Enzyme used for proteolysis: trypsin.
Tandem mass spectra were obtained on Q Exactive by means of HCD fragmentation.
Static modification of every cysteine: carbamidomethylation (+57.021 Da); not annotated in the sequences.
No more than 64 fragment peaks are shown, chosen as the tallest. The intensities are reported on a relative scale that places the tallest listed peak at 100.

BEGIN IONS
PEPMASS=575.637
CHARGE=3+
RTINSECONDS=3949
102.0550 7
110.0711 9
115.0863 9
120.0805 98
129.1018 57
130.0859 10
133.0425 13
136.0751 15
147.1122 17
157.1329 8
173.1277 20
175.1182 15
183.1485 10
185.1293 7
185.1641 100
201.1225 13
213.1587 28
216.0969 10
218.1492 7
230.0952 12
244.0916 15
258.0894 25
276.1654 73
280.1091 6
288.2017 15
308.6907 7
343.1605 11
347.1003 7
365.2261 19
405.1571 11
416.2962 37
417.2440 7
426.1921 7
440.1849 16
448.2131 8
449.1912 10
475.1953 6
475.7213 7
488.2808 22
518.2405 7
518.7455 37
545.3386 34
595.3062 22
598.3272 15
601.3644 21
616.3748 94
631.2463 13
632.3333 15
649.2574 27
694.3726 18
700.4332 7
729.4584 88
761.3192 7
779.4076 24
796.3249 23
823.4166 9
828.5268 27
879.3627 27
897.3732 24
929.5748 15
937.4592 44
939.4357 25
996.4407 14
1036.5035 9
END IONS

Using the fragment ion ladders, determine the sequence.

Charge 3+ and m/z 575.637 put the neutral mass of the precursor at 1723.889 Da.

From the C-terminus, the y series, with water plus one proton (19.018) as its origin:
y1 147.1122: +128.0944 = K
y3 416.2962: +269.1840 = maybe L/I + R; order not shown
y4 545.3386: +129.0424 = E
y5 616.3748: +71.0362 = A
y6 729.4584: +113.0836 = L/I
y7 828.5268: +99.0684 = V
y8 929.5748: +101.0480 = T
The last y ion falls 795.32 short of MH+, which corresponds to unidentified residues

b ladder, read from the N-terminal end, beginning with a proton (1.007):
b? 475.1953: +474.1880 = unidentified residues
b? 649.2574: +174.0621 = maybe S + S
b? 796.3249: +147.0675 = F
b? 897.3732: +101.0483 = T
b? 996.4407: +99.0675 = V

What the steps support is {474.1880}{174.0621}FTVLAE{269.1840}K; they leave the rest open. Mass does not tell L from I, so L stands for either.

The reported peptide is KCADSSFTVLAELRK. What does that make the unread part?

KC(cam)AD weighs 474.190, for the gap of 474.1880.
SS weighs 174.064, for the gap of 174.0621.
LR weighs 269.185, for the gap of 269.1840.
Peptide mass: 1723.893 Da (calculated).

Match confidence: confident
Fragment annotation:
immonium E: 102.0550
immonium F: 120.0805
y1-H2O: 129.1018
y1-NH3: 130.0859
immonium C(cam): 133.0425
y1: 147.1122
internal-LA-CO: 157.1329
internal-TV-CO: 173.1277
internal-LA: 185.1293
internal-VL-CO: 185.1641
internal-TV: 201.1225
internal-VL: 213.1587
y5++: 308.6907
internal-CAD: 347.1003
y3: 416.2962
b8-H2O++: 440.1849
b8++: 449.1912
b4: 475.1953
y4: 545.3386
y5: 616.3748
b6-H2O: 631.2463
b6: 649.2574
y6: 729.4584
b7: 796.3249
y7: 828.5268
b8-H2O: 879.3627
b8: 897.3732
y8: 929.5748
b9: 996.4407
Further peaks fit a co-eluting peptide: IPCFLAGDTR, charge 2, m/z 575.29; its peaks: y1 175.1182, y2 276.1654, y4 448.2131, b4 518.2405, y6 632.3333, y8 939.4357